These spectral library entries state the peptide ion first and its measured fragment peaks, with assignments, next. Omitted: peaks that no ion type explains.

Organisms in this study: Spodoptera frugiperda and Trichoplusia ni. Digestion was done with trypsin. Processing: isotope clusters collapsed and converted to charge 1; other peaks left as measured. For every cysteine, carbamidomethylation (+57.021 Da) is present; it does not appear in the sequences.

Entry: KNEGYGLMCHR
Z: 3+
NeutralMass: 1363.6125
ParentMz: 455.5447
mzs: [110.07, 112.09, 133.04, 136.08, 143.12, 156.59, 158.09, 171.11, 175.12, 216.10, 226.08, 226.12, 228.09, 236.61, 243.15, 244.09, 295.15, 298.10, 301.11, 312.18, 411.20, 412.18, 472.21, 564.27, 586.22, 592.27, 603.25, 631.28, 632.27, 649.29, 716.34, 734.39, 745.35, 762.38, 773.35, 936.42, 993.44]
intensities: [81.6, 8.4, 10.4, 80.7, 12.6, 4.2, 10.7, 6.1, 89.6, 12.3, 7.4, 10.8, 3.9, 7.4, 5.4, 17.5, 10.6, 11.0, 10.7, 28.0, 4.6, 9.1, 81.3, 4.1, 4.1, 4.4, 100.0, 6.4, 9.1, 18.4, 20.5, 5.1, 5.7, 6.5, 40.1, 10.9, 14.8]
ion: ["imm(H)", "imm(R-NH3)", "imm(C(cam))", "imm(Y)", "int GL-CO", "y2++", "y1-NH3", "int GL", "y1", "int NE-CO", "int NE-H2O", "b2-NH3", "y3-NH3++", "y3++", "b2", "int NE", "y2-NH3", "int CH", "int NEG", "y2", "b4-H2O", "b4-NH3", "y3", "a5", "y4-NH3", "b5", "y4", "b6-H2O", "b6-NH3", "b6", "y5", "a7", "b7-NH3", "b7", "y6", "y7", "y8"]
Probability: 99%

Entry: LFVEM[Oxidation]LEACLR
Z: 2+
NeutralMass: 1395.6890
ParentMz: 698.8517
mzs: [120.08, 133.04, 158.09, 175.12, 201.12, 215.14, 219.15, 229.12, 233.16, 243.13, 247.14, 261.16, 271.17, 288.20, 360.23, 372.16, 390.17, 431.21, 448.23, 519.27, 648.31, 761.40, 844.43, 908.43, 973.48, 1019.46, 1037.47, 1072.54, 1136.54, 1219.61]
intensities: [80.4, 2.8, 5.4, 30.1, 21.4, 3.5, 17.1, 15.4, 100.0, 7.8, 6.0, 91.3, 6.2, 7.1, 7.3, 6.5, 3.0, 3.4, 11.5, 47.1, 47.9, 52.5, 42.4, 17.9, 71.4, 5.8, 26.5, 56.8, 16.9, 3.9]
ion: ["imm(F)", "imm(C(cam))", "y1-NH3", "y1", "int VE-CO", "int LE-CO", "int FV-CO", "int VE", "a2", "int LE", "int FV", "b2", "y2-NH3", "y2", "b3", "int EM[Oxidation]L-H2O", "int EM[Oxidation]L", "y3-NH3", "y3", "y4", "y5", "y6", "y7-CH4SO", "y7", "y8-CH4SO", "y8-H2O", "y8", "y9-CH4SO", "y9", "y10-CH4SO"]
Probability: 99%